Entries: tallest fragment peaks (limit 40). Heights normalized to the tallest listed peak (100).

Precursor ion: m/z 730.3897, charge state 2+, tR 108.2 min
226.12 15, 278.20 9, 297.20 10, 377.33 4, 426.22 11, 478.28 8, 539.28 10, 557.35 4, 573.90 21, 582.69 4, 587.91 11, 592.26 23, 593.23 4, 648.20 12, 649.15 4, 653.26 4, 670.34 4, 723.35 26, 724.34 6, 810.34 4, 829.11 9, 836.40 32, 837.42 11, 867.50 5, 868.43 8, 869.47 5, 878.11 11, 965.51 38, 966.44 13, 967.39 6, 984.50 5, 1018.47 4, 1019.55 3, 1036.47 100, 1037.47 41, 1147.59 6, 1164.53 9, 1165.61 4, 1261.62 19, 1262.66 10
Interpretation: VVPQAELMNTVMK
ID confidence: 0.99
Could also be: n/a
Modified residues: none; Molecular formula: C63H110N16O19S2; Theoretical neutral mass: 1458.7575 Da; Precursor mass error: +5.1 ppm; Bonds covered: 8 of 12; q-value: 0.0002; Measured neutral mass: 1458.765 Da; Stretches of unproven order: N9-T10, V11-K13
Peak labels: 377.33 y3+ +VMK, 592.26 y5+ +NT, 723.35 y6+ +M, 836.40 y7+ +L, 965.51 y8+ +E, 1036.47 y9+ +A, 1164.53 y10+ +Q, 582.69 y10++, 1261.62 y11+ +P, 868.43 b8+, 1018.47 y9-H2O+, 1147.59 y10-NH3+, 573.90 y10-H2O++, 278.20 b3-H2O+ or y2+, 593.23 y5+ 13C, 724.34 y6+ 13C, 837.42 y7+ 13C, 869.47 b8+ 13C, 966.44 y8+ 13C, 1037.47 y9+ 13C, 1262.66 y11+ 13C

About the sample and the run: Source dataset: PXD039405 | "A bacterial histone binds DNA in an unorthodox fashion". Conditions of this sample: organism: Bdellovibrio bacteriovorus; material: cells; extract: sucrose gradient top fraction (soluble cytosolic proteins); method: LTQ Orbitrap Velos, CID, 120 min stepped gradient. The digestion used trypsin. Dissociation method: CID. The fragment scans are low resolution (about ±0.5 m/z).